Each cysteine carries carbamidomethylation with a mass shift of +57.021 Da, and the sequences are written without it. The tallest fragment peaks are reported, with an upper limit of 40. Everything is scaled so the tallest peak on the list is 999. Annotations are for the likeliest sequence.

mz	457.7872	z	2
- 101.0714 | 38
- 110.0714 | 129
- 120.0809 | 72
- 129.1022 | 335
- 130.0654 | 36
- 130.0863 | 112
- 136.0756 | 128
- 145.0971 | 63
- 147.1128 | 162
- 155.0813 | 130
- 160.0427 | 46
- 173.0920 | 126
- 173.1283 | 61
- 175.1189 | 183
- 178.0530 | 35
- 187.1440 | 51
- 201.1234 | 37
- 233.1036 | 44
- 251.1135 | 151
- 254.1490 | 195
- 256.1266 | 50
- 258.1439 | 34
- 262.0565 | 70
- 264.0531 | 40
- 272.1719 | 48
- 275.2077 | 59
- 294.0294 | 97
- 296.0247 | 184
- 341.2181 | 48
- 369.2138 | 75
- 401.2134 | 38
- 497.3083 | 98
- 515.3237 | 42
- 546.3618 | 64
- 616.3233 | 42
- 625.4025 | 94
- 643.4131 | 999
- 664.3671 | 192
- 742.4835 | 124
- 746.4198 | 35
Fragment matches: {"y6+": 643.4131, "y1-H2O+": 129.1022, "b3-H2O+": 254.1490, "y1+": 147.1128, "b2-H2O+": 155.0813, "b2+": 173.0920, "y7+": 742.4835, "y1-NH3+": 130.0863, "int PGTLK": 497.3083, "y6-H2O+": 625.4025, "b4+": 369.2138, "y5+": 546.3618, "a2+": 145.0971, "int TV-CO": 173.1283, "y2+": 275.2077, "a4+": 341.2181, "int TV": 201.1234}
Possible sequences:
#1 ATVPGTLKK	99%
Modified residues: none; Precursor error: +0.2 ppm; Share of listed intensity explained: 61%; Cleavages seen: 5 of 8; Cleavage: one end was not made by the enzyme

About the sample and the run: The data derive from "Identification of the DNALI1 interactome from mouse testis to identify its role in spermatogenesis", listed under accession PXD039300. Source organism: Mus musculus. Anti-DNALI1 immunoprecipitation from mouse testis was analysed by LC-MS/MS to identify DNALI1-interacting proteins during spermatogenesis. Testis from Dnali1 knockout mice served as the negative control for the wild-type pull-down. Sample conditions: material: testis; genotype: wild type; treatment: anti-DNALI1 immunoprecipitation; extract: anti-DNALI1 immunoprecipitate; method: Orbitrap Fusion HCD DDA. Protease for the digest: trypsin. Fragment peaks have been charge-reduced to 1+ wherever their charge could be determined.